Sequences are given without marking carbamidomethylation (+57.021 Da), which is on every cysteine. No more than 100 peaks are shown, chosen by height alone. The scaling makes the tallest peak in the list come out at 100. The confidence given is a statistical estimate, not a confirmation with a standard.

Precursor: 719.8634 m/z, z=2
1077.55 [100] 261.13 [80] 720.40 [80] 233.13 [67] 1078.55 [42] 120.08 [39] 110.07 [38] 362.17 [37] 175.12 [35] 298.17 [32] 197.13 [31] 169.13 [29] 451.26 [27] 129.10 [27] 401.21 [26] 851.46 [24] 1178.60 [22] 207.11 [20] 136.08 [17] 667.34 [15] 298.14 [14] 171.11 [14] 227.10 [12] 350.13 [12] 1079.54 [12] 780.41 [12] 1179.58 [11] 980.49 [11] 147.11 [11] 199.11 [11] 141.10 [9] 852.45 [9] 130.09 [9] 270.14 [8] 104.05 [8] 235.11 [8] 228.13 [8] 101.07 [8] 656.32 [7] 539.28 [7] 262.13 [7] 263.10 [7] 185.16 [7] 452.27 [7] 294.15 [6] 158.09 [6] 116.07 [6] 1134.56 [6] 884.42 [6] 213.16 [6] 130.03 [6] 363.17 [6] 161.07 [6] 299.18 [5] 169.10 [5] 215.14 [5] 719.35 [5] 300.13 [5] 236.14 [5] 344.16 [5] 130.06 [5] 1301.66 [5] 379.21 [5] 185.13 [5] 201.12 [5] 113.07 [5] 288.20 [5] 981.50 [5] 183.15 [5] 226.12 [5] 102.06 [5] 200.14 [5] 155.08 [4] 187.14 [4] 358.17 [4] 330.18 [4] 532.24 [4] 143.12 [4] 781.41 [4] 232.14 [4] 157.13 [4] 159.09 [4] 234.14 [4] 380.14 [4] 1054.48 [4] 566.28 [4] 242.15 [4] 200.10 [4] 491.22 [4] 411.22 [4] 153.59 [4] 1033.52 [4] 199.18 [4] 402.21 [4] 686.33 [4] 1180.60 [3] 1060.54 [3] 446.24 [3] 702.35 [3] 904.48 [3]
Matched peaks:
y1: 175.12
y2: 288.20
y3: 451.26
y4: 566.28
y5: 667.34
y6: 780.41
y7: 851.46
y8: 980.49
y9: 1077.55
y9++: 539.28
y10: 1178.60
b2: 261.13
b3: 362.17
y1-NH3: 158.09
b2-CH4SO: 197.13
b3-CH4SO: 298.17
b3-H2O: 344.16
a2: 233.13
internal-AL-CO: 157.13
internal-TP-CO: 171.11
internal-AL: 185.13
internal-IT-CO: 187.14
internal-TP: 199.11
internal-IT: 215.14
internal-PE: 227.10
internal-PEA: 298.14
internal-TDY: 380.14
internal-PEAL: 411.22
immonium E: 102.06
immonium M: 104.05
immonium Y: 136.08
a2 iso1: 234.14
b2 iso1: 262.13
b3-CH4SO iso1: 299.18
b3 iso1: 363.17
y3 iso1: 452.27
y6 iso1: 781.41
y9 iso1: 1078.55
Possible sequences:
1) M(+15.99)ITPEALTDYIR, 99%
PTMs: oxidation on M1; Calculated mass: 1437.7174 Da; Explained intensity: 55%; Bonds covered: 10 of 11; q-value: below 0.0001; Neutral mass: 1437.712 Da; Order not shown by the fragments: M1-I2

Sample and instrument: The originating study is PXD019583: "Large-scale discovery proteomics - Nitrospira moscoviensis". Material from Nitrospira moscoviensis was analysed. The protease used was trypsin. The data come from Q Exactive.